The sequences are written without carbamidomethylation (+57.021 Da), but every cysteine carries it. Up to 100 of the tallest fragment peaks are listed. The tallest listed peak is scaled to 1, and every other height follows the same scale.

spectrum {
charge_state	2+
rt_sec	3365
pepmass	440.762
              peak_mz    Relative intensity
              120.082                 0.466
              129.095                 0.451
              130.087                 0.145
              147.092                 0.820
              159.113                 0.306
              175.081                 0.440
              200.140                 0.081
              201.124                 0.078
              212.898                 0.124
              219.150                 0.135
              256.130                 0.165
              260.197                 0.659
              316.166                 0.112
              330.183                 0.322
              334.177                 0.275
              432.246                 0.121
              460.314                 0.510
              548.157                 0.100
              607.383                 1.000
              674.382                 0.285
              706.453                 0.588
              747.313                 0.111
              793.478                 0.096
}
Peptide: SSVFSILK
Certainty: 0.99
Formula: C41H69N9O12
Calculated monoisotopic mass: 879.5066 Da
Explained intensity: 57%
Cleavages seen: 5 of 7
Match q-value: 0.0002
Organism: Brucella abortus
Precursor neutral mass: 879.509 Da
Residues whose order the peaks leave open: S5-I6, L7-K8
Peak annotations: {"imm(F)": 120.082, "y1-NH3": 130.087, "int. SI": 201.124, "b3-H2O": 256.130, "y2": 260.197, "int. SVF-H2O": 316.166, "int. SVF": 334.177, "p-NH3++": 432.246, "y4": 460.314, "y5": 607.383, "y6": 706.453, "y7": 793.478}

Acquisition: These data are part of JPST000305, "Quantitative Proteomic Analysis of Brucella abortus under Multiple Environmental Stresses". The sample material stems from Brucella abortus. Experimental condition: strain: 104-M; material: cells. Digestion was done with trypsin. The measurements were made on Q Exactive.